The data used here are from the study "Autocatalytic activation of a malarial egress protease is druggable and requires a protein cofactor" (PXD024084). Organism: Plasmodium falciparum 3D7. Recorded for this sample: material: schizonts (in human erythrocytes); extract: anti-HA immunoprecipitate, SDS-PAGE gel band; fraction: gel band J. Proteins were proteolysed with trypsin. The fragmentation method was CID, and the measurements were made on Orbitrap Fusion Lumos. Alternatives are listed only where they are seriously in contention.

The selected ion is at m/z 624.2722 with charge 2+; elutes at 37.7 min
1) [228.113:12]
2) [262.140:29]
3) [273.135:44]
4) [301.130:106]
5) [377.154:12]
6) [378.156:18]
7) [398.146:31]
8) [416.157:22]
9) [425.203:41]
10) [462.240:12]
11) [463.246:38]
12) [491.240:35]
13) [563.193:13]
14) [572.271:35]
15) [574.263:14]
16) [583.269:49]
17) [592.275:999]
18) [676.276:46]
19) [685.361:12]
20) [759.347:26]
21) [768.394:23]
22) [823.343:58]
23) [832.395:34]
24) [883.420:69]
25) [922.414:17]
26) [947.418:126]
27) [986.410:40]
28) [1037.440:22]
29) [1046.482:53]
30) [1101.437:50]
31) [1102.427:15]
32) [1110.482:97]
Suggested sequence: HYDM[+15.9949]IFYDK
P(correct): 0.99
Other candidates: none
Chemical formula: C58H78N12O17S
Monoisotopic mass: 1246.5329 Da
Mass error: -2.4 ppm
Share of listed intensity explained: 91%
Bond coverage: 8 of 8
Protein's organism: Plasmodium falciparum
Measured neutral mass: 1246.530 Da
Specificity: one end was not made by the enzyme
Peaks accounted for: y2 262.140, a2 273.135, b2 301.130, b3-H2O 398.146, b3 416.157, y3 425.203, b4 563.193, y4 572.271, precursor-CH4SO^2+ 592.275, b5 676.276, y5 685.361, b6-CH4SO 759.347, y6-CH4SO 768.394, b6 823.343, y6 832.395, y7-CH4SO 883.420, b7-CH4SO 922.414, y7 947.418, b7 986.410, b8-CH4SO 1037.440, y8-CH4SO 1046.482, b8 1101.437, y8 1110.482